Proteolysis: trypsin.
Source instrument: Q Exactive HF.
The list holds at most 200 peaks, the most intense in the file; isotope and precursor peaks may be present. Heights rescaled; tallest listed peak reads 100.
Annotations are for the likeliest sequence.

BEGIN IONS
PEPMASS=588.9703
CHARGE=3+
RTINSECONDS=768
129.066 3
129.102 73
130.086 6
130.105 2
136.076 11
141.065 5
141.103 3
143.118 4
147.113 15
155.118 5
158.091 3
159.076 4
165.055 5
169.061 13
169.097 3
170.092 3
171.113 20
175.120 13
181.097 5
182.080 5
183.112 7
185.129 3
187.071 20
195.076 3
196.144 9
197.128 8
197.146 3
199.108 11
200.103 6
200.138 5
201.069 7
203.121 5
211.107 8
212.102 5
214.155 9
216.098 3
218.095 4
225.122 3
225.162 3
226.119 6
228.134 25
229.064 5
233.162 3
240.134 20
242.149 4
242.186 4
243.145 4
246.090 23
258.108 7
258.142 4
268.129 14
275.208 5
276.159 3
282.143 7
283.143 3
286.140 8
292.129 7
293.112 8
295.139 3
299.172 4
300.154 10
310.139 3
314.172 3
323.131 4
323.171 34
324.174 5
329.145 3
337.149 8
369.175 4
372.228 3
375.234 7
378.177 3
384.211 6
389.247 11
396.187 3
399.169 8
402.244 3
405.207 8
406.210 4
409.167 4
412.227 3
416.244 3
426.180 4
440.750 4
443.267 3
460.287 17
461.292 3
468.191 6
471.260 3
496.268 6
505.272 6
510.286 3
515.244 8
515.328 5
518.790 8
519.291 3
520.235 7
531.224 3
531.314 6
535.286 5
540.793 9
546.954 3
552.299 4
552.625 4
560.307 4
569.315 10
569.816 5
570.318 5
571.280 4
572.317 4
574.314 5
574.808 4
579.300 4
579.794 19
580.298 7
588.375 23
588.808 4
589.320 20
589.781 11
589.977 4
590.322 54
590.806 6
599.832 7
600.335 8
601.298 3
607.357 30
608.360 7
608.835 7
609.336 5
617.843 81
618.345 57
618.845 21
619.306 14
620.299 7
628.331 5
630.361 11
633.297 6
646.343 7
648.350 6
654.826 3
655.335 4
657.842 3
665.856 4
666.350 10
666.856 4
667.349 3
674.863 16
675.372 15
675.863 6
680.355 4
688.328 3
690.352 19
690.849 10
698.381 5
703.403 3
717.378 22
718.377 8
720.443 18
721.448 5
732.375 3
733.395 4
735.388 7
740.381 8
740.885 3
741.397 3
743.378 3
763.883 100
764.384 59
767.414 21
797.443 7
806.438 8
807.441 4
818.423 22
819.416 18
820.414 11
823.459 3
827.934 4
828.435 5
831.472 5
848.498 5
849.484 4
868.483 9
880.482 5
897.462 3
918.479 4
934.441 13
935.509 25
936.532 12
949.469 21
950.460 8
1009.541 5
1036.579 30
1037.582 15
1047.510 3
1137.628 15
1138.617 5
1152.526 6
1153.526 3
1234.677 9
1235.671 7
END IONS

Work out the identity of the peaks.
ion	m/z
y11++	617.843
y1-H2O+	129.102
y11++ M+1	618.345
y5+	607.357
y9+	1036.579
y15++	818.423
y11++ M+2	618.845
b2+	187.071
y6+	720.443
y4+	460.287
y12++	674.863
y9+ M+1	1037.582
y10+	1137.628
y1+	147.113
b3-H2O+	268.129
b2-H2O+	169.061
y3+	389.247
internal PTT	300.154
y12-NH3++	666.350
y10++	569.315
y11+	1234.677
b4-H2O+	399.169
b3+	286.140
internal PTTSQ	515.244
y13++	740.381
y9++	518.790
internal PTT-H2O	282.143
y11-H2O++	608.835
y5+ M+1	608.360
y11+ M+1	1235.671
y1-NH3+	130.086
y11-H2O++ M+1	609.336
y2+	275.208
y10++ M+1	569.816
internal PTTSQI	628.331
y7+	848.498
y6+ M+1	721.448
y10++ M+2	570.318
y7-NH3+	831.472
a3+	258.142
y12-NH3++ M+1	666.856
a2+	159.076
y10-H2O++	560.307
y12-H2O++	665.856
y9++ M+1	519.291
y13++ M+1	740.885
y7-NH3++	416.244
y3-NH3+	372.228
internal PTT-H2O M+1	283.143
b5+	531.224
y4+ M+1	461.292
y1-H2O+ M+1	130.105

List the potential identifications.
EGVMNPTTSQIFANKK
Probability: 99%
Other candidates: n/a

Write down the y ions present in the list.
y1, y2, y3, y4, y5, y6, y7, y9, y10, y11, y12, y13 and y15.